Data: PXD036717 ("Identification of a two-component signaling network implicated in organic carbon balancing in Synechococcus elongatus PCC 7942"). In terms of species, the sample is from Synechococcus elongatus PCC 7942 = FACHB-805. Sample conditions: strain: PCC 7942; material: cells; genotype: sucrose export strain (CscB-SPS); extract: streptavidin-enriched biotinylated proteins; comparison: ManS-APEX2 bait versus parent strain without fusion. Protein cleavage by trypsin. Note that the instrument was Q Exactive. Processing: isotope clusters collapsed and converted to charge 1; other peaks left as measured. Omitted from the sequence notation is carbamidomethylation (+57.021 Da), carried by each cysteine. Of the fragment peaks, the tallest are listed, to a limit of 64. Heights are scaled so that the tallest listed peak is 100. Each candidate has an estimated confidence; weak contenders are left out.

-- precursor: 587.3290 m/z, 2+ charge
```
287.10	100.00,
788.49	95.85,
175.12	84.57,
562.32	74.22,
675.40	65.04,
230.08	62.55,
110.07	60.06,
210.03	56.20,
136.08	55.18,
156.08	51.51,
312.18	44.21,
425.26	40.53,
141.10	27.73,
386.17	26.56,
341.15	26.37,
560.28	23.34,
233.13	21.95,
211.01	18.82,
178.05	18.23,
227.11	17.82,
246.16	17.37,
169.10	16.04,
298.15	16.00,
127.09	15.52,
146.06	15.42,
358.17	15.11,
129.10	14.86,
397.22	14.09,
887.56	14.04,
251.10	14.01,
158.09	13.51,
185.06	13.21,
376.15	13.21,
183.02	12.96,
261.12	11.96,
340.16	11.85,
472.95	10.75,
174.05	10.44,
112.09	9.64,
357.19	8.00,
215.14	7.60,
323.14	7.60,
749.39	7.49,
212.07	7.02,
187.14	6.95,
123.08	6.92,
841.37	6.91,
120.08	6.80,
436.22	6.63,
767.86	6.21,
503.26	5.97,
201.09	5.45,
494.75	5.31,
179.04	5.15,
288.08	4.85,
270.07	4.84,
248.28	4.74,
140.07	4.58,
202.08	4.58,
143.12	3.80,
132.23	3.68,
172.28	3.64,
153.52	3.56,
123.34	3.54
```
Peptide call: DNGVLLHIHR - 0.99
Calculated monoisotopic mass: 1172.6414 Da | Backbone bonds with an ion: 8 of 9 | From protein: Ribulose bisphosphate carboxylase large chain (cbbL, Q31NB3) | Residues: 283-292 | Organism: Synechococcus elongatus | Precursor neutral mass: 1172.643 Da | Order not fixed by the main ion series: D1-N2
Labelled peaks:
175.12  y1
312.18  y2
425.26  y3
562.32  y4
675.40  y5
788.49  y6
887.56  y7
230.08  b2
287.10  b3
386.17  b4
749.39  b7
158.09  y1-NH3
212.07  b2-H2O
270.07  b3-NH3
202.08  a2
358.17  a4
110.07  imm(H)
112.09  imm(R-NH3)